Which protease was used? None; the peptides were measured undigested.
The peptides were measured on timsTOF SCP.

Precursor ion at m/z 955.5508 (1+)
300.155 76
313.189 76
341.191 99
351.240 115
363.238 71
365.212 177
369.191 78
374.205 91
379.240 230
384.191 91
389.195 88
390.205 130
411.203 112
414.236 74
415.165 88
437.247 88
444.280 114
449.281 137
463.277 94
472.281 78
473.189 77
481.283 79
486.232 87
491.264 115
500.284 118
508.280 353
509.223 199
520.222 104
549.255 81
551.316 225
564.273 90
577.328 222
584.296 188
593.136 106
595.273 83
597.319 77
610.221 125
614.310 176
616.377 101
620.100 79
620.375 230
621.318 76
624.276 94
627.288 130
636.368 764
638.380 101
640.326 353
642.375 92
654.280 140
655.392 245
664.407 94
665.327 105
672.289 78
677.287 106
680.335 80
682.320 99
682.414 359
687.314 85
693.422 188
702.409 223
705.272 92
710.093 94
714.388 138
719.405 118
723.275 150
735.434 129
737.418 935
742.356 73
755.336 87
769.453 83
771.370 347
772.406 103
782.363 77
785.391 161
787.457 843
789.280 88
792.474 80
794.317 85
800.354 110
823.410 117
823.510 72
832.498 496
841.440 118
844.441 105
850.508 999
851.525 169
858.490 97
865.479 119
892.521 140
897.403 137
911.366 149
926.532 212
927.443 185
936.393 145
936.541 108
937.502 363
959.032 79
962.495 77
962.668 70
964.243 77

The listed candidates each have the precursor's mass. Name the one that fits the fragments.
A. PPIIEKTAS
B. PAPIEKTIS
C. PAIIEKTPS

PAPIEKTIS (B). b and y ions matched to peaks: 2 for A, 8 for B and 3 for C.

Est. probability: 99%
Fragment matches: 351.24: a(4) | 379.24: b(4) | 472.28: int(IEKT) | 508.28: b(5) | 577.33: y(5) | 636.37: b(6) | 682.41: int(PIEKTI) | 719.41: b(7)-H2O | 737.42: b(7) | 769.45: y(7)-H2O | 787.46: y(7) | 832.50: b(8)-H2O | 841.44: y(8)-NH3 | 850.51: b(8) | 851.53: b(8) iso1 | 858.49: y(8)